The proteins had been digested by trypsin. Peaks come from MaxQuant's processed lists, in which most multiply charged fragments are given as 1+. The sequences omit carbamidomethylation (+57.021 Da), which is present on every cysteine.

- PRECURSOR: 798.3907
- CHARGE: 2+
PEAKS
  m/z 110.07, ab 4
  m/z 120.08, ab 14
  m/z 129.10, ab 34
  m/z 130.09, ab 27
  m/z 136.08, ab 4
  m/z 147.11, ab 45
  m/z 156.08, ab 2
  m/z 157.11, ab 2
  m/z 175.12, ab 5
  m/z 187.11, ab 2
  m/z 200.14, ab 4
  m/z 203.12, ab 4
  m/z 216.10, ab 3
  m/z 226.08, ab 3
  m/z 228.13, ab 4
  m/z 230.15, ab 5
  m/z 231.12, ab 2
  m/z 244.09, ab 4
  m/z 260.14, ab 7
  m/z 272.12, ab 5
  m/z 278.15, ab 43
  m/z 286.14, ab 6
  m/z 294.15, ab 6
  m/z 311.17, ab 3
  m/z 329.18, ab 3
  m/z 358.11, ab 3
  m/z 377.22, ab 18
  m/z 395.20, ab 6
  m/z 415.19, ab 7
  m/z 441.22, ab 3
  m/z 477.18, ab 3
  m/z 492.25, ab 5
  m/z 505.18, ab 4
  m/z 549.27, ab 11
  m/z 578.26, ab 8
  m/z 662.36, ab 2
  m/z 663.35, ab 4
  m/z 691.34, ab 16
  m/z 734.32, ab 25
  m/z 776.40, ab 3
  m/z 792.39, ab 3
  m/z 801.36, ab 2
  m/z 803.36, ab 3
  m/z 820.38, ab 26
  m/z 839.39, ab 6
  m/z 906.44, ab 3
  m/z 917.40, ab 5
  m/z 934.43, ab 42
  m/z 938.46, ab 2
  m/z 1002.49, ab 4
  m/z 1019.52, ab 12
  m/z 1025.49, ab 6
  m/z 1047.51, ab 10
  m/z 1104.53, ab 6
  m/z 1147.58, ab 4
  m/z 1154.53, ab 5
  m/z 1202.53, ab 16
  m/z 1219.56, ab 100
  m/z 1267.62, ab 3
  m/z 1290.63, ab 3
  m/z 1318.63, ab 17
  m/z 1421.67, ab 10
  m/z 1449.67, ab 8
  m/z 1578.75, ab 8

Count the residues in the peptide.
The peptide is 13 residues long.

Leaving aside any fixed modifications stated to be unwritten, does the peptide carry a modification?
None.

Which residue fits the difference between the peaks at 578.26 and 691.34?
That is a gap of 113.08, so it matches leucine or isoleucine (L/I) (residue mass 113.08).

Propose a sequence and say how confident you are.
REEYLENIGDVMK [firm]

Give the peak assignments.
129.10 y1-H2O
130.09 y1-NH3
136.08 imm. Y
147.11 y1
200.14 internal-NI-CO
203.12 internal-VM-CO
216.10 internal-EN-CO
226.08 internal-EN-H2O
228.13 internal-NI
231.12 internal-VM
244.09 internal-EN
260.14 y2-H2O
272.12 internal-GDV
278.15 y2
286.14 internal-IGD
377.22 y3
415.19 b3
492.25 y4
549.27 y5
578.26 b4
662.36 y6
663.35 a5
691.34 b5
776.40 y7
792.39 a6
803.36 b6-NH3
820.38 b6
906.44 a7
917.40 b7-NH3
934.43 b7
1019.52 a8
1047.51 b8
1104.53 b9
1202.53 b10-NH3
1219.56 b10
1290.63 a11
1318.63 b11
1421.67 y12-H2O
1449.67 b12